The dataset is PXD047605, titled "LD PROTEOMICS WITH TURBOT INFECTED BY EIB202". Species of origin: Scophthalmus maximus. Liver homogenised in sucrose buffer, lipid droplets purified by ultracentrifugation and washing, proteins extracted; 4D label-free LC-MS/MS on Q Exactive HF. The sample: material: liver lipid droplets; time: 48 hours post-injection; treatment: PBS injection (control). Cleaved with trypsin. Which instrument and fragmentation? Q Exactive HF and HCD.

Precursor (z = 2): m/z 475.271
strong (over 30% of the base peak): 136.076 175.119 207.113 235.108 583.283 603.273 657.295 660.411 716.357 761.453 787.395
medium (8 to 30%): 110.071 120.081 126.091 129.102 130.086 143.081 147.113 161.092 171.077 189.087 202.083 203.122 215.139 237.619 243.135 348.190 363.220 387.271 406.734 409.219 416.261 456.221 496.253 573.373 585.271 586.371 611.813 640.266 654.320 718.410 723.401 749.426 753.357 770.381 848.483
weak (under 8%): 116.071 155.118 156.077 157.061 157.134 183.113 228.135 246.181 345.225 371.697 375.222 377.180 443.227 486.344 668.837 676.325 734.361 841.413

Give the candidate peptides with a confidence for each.
TSTSSVVLR
How sure: secure, 99%

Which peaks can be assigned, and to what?
m/z 161.092: a2
m/z 171.077: b2-H2O
m/z 175.119: y1
m/z 189.087: b2
m/z 387.271: y3
m/z 486.344: y4
m/z 573.373: y5
m/z 660.411: y6
m/z 761.453: y7
m/z 848.483: y8
Probably mixed in: SNSRPDLASSSFR (3+), giving b2 202.083, y3 409.219, y4 496.253, y5 583.283, y6 654.320, b6 657.295, b7 770.381, b8 841.413